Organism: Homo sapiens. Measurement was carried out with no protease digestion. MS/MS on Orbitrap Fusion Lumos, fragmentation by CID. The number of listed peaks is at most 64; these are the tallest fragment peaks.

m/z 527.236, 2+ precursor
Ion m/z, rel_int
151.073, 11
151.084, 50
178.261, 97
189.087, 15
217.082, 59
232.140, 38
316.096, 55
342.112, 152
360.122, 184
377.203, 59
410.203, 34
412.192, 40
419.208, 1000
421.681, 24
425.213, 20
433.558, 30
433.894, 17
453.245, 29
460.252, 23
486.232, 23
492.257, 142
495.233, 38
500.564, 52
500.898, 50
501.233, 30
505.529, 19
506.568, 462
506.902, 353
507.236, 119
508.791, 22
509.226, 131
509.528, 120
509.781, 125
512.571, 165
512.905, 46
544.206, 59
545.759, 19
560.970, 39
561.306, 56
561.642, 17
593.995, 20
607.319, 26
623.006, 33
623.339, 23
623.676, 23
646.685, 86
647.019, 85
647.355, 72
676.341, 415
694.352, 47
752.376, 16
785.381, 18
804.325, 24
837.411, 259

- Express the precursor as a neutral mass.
  The neutral mass is 1052.457 Da, from (m/z − 1.00728) × 2.

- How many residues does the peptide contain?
  It has 9 residues.

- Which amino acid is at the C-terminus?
  Arginine (R)

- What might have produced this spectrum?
  1) ETM(ox)PSPYGR - 99%

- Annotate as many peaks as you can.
  232.140 -> y2, 360.122 -> b3-H2O, 412.192 -> y7^2, 492.257 -> y4, 544.206 -> b5-H2O, 676.341 -> y6, 804.325 -> b7-H2O

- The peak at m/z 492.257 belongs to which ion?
  The ion observed at m/z 492.257 is y4. It represents the last 4 residues (PYGR), charge 1+.